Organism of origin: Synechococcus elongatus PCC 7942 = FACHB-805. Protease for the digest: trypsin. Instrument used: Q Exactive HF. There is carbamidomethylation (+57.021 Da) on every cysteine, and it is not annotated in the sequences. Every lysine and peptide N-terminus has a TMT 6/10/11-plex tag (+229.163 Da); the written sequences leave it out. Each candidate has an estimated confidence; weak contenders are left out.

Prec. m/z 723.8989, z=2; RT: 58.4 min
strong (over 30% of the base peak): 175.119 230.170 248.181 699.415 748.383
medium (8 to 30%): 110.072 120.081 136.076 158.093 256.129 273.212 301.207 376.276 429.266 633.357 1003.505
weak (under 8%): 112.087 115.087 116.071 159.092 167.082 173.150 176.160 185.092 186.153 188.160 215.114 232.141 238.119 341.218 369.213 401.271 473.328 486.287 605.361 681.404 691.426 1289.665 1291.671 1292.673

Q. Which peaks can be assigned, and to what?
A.
mz,ion
112.087,immonium R-NH3
120.081,immonium F
158.093,y1-NH3
167.082,PS-H2O internal
175.119,y1
185.092,PS internal
215.114,y2-NH3
230.170,cleaved tag
232.141,y2
238.119,PSA-H2O internal
256.129,PSA internal
273.212,a1
301.207,b1
341.218,AIVG internal
369.213,PSAI internal
401.271,a2
429.266,b2
486.287,b3
605.361,a4
633.357,b4
681.404,y7-H2O
699.415,y7
748.383,b5
1003.505,b8

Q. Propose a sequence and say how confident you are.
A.
  AQGFDPSAIVGR, probability 99%

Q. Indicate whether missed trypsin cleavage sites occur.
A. No, none.

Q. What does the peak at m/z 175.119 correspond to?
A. Peak m/z 175.119 -> y1: the last residue (R), charge 1+.

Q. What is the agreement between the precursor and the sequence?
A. m/z (calc) = 723.8988; error = +0.2 ppm.

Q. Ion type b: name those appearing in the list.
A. b1, b2, b3, b4, b5 and b8.